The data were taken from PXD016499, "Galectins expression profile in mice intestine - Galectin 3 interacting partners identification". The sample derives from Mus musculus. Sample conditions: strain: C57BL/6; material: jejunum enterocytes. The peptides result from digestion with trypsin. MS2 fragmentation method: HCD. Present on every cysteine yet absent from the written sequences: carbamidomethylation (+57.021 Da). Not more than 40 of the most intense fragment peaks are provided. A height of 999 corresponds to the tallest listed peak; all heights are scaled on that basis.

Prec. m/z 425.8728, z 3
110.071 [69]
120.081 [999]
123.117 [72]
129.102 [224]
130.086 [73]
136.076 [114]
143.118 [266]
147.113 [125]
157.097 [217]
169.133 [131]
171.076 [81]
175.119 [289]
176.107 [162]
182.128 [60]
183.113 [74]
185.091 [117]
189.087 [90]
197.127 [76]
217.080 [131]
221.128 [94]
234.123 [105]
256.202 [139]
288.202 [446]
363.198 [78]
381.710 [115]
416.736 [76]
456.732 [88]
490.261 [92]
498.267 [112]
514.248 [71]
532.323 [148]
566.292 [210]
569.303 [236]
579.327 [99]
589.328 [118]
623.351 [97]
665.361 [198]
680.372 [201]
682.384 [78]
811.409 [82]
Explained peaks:
mz,ion
175.119,y1+
579.327,y4+
680.372,y5+
811.409,y6+
456.732,y7++
514.248,y8++
221.128,a2+
120.081,F immonium
Likeliest peptide: FTDTMTFKER
Confidence: very high
Alternatives: none close
Modified residues: none
Matched intensity: 31%
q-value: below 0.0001
Source protein: UDP-glucuronosyltransferase 1A7 (Ugt1a7, Q6ZQM8)
Organism: Mus musculus
Observed mass: 1274.597 Da
Residues the ladder does not order: F1-T2, F7-E9